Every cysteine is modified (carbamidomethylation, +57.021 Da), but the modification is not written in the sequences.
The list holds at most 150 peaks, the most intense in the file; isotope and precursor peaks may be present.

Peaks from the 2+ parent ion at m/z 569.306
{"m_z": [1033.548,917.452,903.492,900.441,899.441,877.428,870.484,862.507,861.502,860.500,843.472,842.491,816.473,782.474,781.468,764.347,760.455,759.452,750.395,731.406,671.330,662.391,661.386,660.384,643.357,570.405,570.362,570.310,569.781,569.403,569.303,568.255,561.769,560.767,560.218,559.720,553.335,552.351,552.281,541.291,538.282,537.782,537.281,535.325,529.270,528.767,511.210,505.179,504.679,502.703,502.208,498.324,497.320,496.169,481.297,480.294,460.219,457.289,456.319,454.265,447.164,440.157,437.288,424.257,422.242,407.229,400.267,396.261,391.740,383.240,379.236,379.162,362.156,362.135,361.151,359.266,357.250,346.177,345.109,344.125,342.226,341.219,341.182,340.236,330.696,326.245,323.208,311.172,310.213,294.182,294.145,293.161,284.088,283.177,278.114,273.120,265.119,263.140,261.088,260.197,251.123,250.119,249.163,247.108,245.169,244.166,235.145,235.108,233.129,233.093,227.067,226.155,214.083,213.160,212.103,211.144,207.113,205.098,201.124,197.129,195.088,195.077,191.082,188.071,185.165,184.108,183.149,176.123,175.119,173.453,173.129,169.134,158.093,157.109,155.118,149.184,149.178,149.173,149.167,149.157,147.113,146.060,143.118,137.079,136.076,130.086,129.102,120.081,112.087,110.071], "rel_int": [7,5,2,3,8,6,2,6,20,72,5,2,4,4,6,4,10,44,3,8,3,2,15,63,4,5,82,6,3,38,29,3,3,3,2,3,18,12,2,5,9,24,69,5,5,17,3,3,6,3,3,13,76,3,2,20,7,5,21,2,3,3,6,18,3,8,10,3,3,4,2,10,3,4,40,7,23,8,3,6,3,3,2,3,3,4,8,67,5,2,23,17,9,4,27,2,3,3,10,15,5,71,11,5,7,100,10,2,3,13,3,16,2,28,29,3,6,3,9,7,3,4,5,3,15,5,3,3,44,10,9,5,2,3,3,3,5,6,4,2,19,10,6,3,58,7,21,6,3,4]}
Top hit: NYTVYPPKR
Posterior probability: 99%
Not ruled out: none close
Chemical formula: C53H80N14O14; Theoretical neutral mass: 1136.5978 Da; Intensity explained: 43%; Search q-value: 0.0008; Protein: Uracil-DNA glycosylase (ung, Q8R634); Residues: 34-42; Order taken from the database: N1-Y2, P7-K8
Peak assignments: 112.087 imm(R-NH3); 136.076 imm(Y); 137.079 imm(Y) iso1; 157.109 y(1)-H2O; 158.093 y(1)-NH3; 173.129 int(TV-CO); 175.119 y(1); 176.123 y(1) iso1; 201.124 int(TV); 226.155 int(PK); 235.145 int(VY-CO); 247.108 int(YT-H2O); 249.163 y(4)++; 250.119 a(2); 251.123 a(2) iso1; 261.088 b(2)-NH3; 263.140 int(VY); 265.119 int(YT); 278.114 b(2); 323.208 int(PPK); 330.696 y(5)++; 361.151 b(3)-H2O; 362.135 b(3)-NH3; 362.156 b(3)-H2O iso1; 379.162 b(3); 383.240 y(3)-NH3; 400.267 y(3); 422.242 y(7)-NH3++; 460.219 b(4)-H2O; 480.294 y(4)-NH3; 481.297 y(4)-NH3 iso1; 497.320 y(4); 498.324 y(4) iso1; 569.303 prec++; 643.357 y(5)-NH3; 660.384 y(5); 661.386 y(5) iso1; 662.391 y(5) iso2; 759.452 y(6); 760.455 y(6) iso1; 842.491 y(7)-H2O; 843.472 y(7)-NH3; 860.500 y(7); 861.502 y(7) iso1; 862.507 y(7) iso2

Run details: The sample was prepared from Fusobacterium nucleatum subsp. nucleatum ATCC 23726. Sample details: strain: ATCC 23726; material: cells; genome: NZ_CP028109.1. The digestion used trypsin. Peptides were fragmented with HCD and the spectra were recorded on Orbitrap Fusion.